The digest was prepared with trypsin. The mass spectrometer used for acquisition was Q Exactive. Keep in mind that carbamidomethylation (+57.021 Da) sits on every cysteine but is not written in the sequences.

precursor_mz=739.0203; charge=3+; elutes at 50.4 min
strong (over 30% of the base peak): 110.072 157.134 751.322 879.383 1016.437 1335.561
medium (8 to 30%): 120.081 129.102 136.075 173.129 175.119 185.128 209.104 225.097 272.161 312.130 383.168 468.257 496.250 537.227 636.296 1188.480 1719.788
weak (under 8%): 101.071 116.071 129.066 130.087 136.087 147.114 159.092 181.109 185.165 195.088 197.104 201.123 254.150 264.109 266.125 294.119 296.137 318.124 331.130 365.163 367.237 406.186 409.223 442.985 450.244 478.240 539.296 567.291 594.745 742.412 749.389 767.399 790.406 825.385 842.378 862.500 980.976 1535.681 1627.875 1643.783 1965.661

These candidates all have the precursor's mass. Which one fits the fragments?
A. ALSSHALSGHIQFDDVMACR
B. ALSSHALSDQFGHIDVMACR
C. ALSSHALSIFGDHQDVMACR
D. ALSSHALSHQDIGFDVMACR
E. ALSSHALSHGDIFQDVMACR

Answer: C, ALSSHALSIFGDHQDVMACR.

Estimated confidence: 0.99
Identified fragments: {"101.07": "imm Q", "110.07": "imm H", "120.08": "imm F", "157.13": "a2", "173.13": "LS-CO internal", "175.12": "y1", "181.11": "HA-CO internal", "185.13": "b2", "197.10": "SH-CO internal", "201.12": "LS internal", "209.10": "HA internal", "225.10": "SH internal", "254.15": "b3-H2O", "266.13": "HQ internal", "272.16": "b3", "294.12": "SSH-H2O internal", "296.14": "SHA internal", "312.13": "SSH internal", "318.12": "y2-NH3", "383.17": "SSHA internal", "406.19": "y3", "409.22": "SHAL internal", "468.26": "a5", "478.24": "b5-H2O", "496.25": "b5", "537.23": "y4", "539.30": "a6", "567.29": "b6", "594.75": "y10++", "636.30": "y5", "749.39": "b8-H2O", "751.32": "y6", "767.40": "b8", "879.38": "y7", "1016.44": "y8", "1188.48": "y10", "1335.56": "y11", "1535.68": "y13", "1719.79": "y15"}